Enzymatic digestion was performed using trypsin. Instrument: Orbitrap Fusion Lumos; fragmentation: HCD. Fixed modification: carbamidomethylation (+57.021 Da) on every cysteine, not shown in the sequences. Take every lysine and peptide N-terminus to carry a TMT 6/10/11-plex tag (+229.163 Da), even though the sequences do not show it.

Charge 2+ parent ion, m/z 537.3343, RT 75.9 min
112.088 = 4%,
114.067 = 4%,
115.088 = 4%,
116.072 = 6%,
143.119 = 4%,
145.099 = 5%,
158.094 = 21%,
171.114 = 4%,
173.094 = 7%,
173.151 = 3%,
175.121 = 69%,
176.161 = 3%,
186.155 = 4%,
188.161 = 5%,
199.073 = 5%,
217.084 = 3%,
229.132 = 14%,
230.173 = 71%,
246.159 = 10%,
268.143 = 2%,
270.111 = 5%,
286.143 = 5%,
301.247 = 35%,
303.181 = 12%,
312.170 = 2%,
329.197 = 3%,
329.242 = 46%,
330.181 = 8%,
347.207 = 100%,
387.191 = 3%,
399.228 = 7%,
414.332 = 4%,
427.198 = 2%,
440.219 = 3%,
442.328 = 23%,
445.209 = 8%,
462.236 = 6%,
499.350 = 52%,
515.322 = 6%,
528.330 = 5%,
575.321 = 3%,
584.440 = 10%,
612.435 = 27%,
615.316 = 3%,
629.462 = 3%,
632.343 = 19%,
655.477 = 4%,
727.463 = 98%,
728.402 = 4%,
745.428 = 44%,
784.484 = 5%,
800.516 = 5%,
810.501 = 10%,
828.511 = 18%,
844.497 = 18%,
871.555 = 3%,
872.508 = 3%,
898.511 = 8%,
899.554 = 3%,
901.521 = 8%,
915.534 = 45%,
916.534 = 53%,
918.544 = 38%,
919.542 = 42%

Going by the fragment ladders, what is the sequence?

Neutral precursor mass: 1072.654 Da, from m/z 537.3343 at charge 2+.

y fragments, read from the C-terminus, starting with one water and one proton (19.018):
y1 175.121: +156.103 = R
y2 246.159: +71.038 = A
y3 347.207: +101.048 = T
y4 462.236: +115.029 = D
y5 575.321: +113.085 = L/I
y6 632.343: +57.022 = G
y7 745.428: +113.085 = L/I
End of the y ladder to MH+: 328.23 = V with the terminal +229.16

b ladder, starting at 1.007 for a proton, read from the N-terminus:
b1 329.242: +328.235 = V with the terminal +229.16
b2 442.328: +113.086 = L/I
b3 499.350: +57.022 = G
b4 612.435: +113.085 = L/I
b5 727.463: +115.028 = D
b6 828.511: +101.048 = T
b7 899.554: +71.043 = A
Mass difference, last b ion to MH+ minus H2O: 156.10 = R

Result: VLGIDTAR, 1072.644 Da (calculated). The mass differences alone cannot distinguish L from I.

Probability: 0.99
Peak identities: 112.088 = imm. R-17 | 143.119 = internal-LG-28 | 145.099 = internal-TA-28 | 158.094 = y1-17 | 171.114 = internal-LG | 173.094 = internal-TA | 175.121 = y1 | 199.073 = internal-DT-18 | 217.084 = internal-DT | 229.132 = y2-17 | 230.173 = cleaved tag | 246.159 = y2 | 286.143 = internal-GID | 301.247 = a1 | 329.197 = y3-18 | 329.242 = b1 | 330.181 = y3-17 | 347.207 = y3 | 387.191 = internal-GIDT | 399.228 = internal-LGID | 414.332 = a2 | 442.328 = b2 | 445.209 = y4-17 | 462.236 = y4 | 499.350 = b3 | 528.330 = prec-18^2+ | 575.321 = y5 | 584.440 = a4 | 612.435 = b4 | 615.316 = y6-17 | 632.343 = y6 | 727.463 = b5 | 728.402 = y7-17 | 745.428 = y7 | 800.516 = a6 | 810.501 = b6-18 | 828.511 = b6 | 871.555 = a7 | 899.554 = b7